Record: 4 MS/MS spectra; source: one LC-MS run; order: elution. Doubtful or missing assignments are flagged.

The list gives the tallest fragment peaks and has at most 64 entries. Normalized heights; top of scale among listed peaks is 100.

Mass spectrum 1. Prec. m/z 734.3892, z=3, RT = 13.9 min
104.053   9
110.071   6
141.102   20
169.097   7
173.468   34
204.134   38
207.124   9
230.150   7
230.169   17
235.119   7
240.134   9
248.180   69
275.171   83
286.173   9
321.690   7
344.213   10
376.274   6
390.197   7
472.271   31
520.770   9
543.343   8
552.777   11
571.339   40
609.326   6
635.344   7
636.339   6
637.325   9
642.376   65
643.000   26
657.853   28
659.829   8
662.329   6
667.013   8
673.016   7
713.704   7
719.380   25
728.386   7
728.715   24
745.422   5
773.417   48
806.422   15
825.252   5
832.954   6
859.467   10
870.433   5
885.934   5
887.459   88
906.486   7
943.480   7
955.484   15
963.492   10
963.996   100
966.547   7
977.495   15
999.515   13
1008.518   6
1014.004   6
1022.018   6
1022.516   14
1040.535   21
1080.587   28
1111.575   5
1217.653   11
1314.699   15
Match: (tmt)-NQVAMNPHNTVFD(cam)AK(tmt) (0.70); else none of these (0.30)
Fragment matches: 104.053 is imm M, 110.071 is imm H, 230.169 is cleaved tag, 344.213 is b1, 376.274 is y1, 472.271 is b2, 543.343 is a3, 552.777 is b8-17^2, 571.339 is b3, 609.326 is y8^2, 642.376 is b4, 657.853 is y9^2, 659.829 is b10-18^2, 728.386 is precursor-18^3, 728.715 is precursor-17^3, 745.422 is a5, 773.417 is b5, 859.467 is a6, 870.433 is b6-17, 887.459 is b6, 966.547 is y6, 1080.587 is y7, 1217.653 is y8, 1314.699 is y9

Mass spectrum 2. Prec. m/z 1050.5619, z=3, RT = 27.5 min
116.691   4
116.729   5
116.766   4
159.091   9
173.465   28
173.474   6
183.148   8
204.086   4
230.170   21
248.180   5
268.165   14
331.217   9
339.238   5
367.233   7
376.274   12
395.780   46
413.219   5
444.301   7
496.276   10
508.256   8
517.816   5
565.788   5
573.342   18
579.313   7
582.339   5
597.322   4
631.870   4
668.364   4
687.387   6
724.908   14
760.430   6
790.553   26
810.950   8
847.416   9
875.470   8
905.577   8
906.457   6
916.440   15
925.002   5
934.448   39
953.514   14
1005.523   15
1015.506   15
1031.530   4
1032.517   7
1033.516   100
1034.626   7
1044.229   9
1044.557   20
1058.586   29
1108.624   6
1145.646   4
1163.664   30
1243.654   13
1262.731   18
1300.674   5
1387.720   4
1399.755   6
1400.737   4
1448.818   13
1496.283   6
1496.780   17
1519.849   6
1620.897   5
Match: (tmt)-TLEGGC(cam)SVPIGVETAWVEEDGK(tmt)K(tmt) at M+1 (0.99)
Formula: C130[13C]12H229N30[15N]3O44S
Organism: Chaetomium thermophilum
Fragment matches: 159.091 is imm W, 230.170 is cleaved tag, 268.165 is int. PIG, 331.217 is b1, 367.233 is int. VPIG, 376.274 is y1, 395.780 is y3^2, 444.301 is b2, 496.276 is int. PIGVE, 517.816 is y5^2, 573.342 is b3, 582.339 is y6^2, 597.322 is int. PIGVET, 631.870 is y7^2, 687.387 is b5, 724.908 is y8^2, 760.430 is y9^2, 790.553 is y3, 810.950 is y10^2, 847.416 is b6, 875.470 is y11^2, 905.577 is y4, 906.457 is a7, 916.440 is b7-18, 925.002 is y12^2, 934.448 is b7, 953.514 is y13^2, 1005.523 is a8, 1015.506 is b8-18, 1033.516 is b8, 1034.626 is y5, 1044.229 is precursor-18^3, 1044.557 is precursor-17^3, 1058.586 is y15^2, 1145.646 is y6-18, 1163.664 is y6, 1243.654 is b10, 1262.731 is y7, 1300.674 is b11, 1400.737 is y22-18^2, 1448.818 is y8, 1519.849 is y9, 1620.897 is y10

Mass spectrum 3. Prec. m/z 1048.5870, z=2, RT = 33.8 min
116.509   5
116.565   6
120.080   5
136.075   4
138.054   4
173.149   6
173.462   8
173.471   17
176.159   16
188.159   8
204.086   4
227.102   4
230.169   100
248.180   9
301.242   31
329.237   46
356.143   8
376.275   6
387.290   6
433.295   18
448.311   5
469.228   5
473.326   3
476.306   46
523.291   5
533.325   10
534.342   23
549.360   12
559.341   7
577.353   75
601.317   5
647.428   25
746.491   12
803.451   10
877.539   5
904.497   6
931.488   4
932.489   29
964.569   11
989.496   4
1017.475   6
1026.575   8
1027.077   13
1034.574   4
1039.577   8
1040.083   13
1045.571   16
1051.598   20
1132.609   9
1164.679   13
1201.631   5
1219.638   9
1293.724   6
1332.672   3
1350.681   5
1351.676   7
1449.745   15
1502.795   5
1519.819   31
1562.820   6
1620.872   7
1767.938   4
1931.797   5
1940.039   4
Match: no peptide assigned

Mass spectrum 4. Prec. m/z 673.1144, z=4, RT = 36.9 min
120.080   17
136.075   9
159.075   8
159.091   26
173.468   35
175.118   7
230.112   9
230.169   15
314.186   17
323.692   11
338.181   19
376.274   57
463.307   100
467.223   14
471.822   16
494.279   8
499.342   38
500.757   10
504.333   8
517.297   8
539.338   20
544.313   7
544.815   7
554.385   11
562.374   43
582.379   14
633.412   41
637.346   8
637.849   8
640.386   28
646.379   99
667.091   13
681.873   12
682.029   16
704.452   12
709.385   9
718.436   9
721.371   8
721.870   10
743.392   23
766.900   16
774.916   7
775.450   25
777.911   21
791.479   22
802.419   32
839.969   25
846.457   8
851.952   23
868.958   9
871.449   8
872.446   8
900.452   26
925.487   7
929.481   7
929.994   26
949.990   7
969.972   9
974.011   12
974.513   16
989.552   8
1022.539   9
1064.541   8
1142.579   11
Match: (tmt)-VLGM(ox)PPFVADFLMGGVSAAVSK(tmt) plus a sodium ion in place of a proton (+21.982 Da), site not determined (0.90)
Organism: Chaetomium thermophilum
Fragment matches: 120.080 is imm F, 159.075 is int. SA, 230.112 is int. SAA, 230.169 is cleaved tag, 376.274 is y1, 463.307 is y2, 499.342 is b3, 562.374 is y3, 582.379 is b4-64, 633.412 is y4, 646.379 is b4, 704.452 is y5, 766.900 is y13^2, 791.479 is y6, 802.419 is y14^2, 851.952 is y15^2, 925.487 is y16^2, 974.011 is y17^2, 974.513 is y17^2 M+1, 1022.539 is y18^2

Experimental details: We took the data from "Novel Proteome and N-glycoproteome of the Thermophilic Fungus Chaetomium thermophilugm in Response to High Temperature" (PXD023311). The analysed material came from Thermochaetoides thermophila. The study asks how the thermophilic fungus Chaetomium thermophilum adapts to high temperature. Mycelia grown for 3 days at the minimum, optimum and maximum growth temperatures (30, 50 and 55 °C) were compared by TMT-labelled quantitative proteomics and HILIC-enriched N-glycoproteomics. Conditions of this sample: strain: CGMCC 3.17990; material: mycelium; medium: CCM medium; time: 3 days growth; temperature: 30, 50 and 55 °C mixed in one TMT set; fraction: 13. Protein cleavage by trypsin. Mass spectrometer Q Exactive Plus, fragmentation HCD.